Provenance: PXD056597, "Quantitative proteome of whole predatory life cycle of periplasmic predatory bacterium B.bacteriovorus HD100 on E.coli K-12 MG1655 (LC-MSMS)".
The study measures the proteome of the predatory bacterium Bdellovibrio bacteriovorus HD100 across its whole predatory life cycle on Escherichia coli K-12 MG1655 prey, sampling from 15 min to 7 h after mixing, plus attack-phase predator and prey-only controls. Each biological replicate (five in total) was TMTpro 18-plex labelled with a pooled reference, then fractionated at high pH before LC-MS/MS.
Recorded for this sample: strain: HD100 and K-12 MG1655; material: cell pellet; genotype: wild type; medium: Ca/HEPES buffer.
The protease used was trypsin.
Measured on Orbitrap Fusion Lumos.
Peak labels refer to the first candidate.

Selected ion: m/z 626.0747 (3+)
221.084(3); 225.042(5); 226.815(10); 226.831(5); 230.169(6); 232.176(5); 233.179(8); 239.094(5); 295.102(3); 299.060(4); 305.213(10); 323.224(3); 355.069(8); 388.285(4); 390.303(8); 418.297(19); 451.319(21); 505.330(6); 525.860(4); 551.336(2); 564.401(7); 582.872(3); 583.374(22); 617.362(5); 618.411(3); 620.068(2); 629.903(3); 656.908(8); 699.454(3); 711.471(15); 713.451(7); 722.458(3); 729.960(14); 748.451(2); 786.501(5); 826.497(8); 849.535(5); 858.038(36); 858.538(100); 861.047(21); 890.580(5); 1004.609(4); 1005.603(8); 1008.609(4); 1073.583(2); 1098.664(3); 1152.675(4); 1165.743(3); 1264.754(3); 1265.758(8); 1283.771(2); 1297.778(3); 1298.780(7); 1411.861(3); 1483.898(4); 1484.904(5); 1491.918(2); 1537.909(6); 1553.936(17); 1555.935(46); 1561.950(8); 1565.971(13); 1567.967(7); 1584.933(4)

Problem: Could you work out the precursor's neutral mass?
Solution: 1875.202 Da, obtained as 3 × (m/z − 1.00728).

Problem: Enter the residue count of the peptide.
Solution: 8 residues long.

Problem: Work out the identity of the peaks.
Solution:
y1 +K[+304.2071] 451.319
y2 +I 564.401
y3 +F 711.471
y4 +D 826.497
y5^2 +K[+304.2071] 629.903
y7^2 +SL 729.960
b1 +[+304.2071]-I 418.297
b2 +S 505.330
b3 +L 618.411
b4^2 +K[+304.2071] 525.860
b5 +D 1165.743
b5^2 583.374
b6^2 +F 656.908
b7^2 +I 713.451
a1 390.303
p-H2O^3 620.068
int(SLK[+304.2071]D) 748.451
cleaved tag 305.213

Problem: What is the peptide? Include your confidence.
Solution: [+304.2071]-ISLK[+304.2071]DFIK[+304.2071] (confidence 99%)